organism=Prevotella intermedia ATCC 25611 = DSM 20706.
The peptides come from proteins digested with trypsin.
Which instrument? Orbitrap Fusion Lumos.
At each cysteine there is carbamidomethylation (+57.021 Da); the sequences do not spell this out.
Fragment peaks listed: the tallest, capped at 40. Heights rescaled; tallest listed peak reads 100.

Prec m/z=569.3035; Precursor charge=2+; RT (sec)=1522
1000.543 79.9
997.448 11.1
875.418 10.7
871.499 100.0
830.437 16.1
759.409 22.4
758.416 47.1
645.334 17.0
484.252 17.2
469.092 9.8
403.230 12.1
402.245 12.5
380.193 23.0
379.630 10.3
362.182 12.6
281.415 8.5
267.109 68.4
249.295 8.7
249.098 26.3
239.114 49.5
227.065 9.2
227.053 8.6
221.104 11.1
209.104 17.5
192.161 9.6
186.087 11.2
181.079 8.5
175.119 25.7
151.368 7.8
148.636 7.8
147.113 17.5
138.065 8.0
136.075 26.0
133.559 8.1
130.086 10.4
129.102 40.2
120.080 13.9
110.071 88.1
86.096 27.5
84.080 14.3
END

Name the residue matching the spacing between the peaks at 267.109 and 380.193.
The gap is 113.084, which matches leucine or isoleucine (L/I), residue mass 113.084.

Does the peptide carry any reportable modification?
No, nothing to report.

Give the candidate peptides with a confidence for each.
HEILNENIR - 99%

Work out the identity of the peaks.
y1 = 175.12 | y3 = 402.25 | y5 = 645.33 | y6 = 758.42 | y7 = 871.50 | y8 = 1000.54 | b2 = 267.11 | b3 = 380.19 | b2-H2O = 249.10 | b3-H2O = 362.18 | a2 = 239.11 | L/I immonium = 86.10 | H immonium = 110.07

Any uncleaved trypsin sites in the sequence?
No missed sites.